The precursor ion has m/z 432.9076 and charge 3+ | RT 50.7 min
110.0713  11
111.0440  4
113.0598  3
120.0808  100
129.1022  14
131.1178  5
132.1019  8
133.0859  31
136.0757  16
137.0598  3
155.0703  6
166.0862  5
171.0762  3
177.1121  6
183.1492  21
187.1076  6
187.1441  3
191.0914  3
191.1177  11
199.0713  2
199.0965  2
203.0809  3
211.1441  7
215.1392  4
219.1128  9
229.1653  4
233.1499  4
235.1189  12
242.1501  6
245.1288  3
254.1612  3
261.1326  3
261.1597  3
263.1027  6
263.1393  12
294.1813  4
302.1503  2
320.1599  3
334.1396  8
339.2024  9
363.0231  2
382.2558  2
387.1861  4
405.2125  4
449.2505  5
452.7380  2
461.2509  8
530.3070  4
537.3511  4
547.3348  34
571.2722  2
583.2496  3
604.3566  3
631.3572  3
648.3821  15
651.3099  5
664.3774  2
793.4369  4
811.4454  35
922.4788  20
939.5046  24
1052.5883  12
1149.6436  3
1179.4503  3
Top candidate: FPLQYTPRKF 0.99
Precursor mass error: -1.3 ppm
Intensity explained: 60%
Cleavages seen: 8 of 9
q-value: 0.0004
Neutral mass: 1295.701 Da
Stretches of unproven order: P7-R8
Annotated peaks: F immonium 120.0808, Y immonium 136.0757, y1 166.0862, internal PL-CO 183.1492, internal PL 211.1441, internal LQ 242.1501, b2 245.1288, internal PR 254.1612, y2 294.1813, internal PLQ 339.2024, internal PRK 382.2558, internal LQY 405.2125, y7-H2O(2+) 461.2509, y4-NH3 530.3070, y4 547.3348, y5-NH3 631.3572, y5 648.3821, y6-H2O 793.4369, y6 811.4454, y7-NH3 922.4788, y7 939.5046, y8 1052.5883, y9 1149.6436

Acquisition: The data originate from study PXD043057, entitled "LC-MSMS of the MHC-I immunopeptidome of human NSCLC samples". The sample derives from Homo sapiens. Sample conditions: material: lung tumor tissue; clinical group: non-small cell lung carcinoma; extract: MHC class I immunoprecipitation (W6/32), eluted peptides. Keep in mind that nobody digested this sample with a protease before measuring it. Acquired on orbitrap.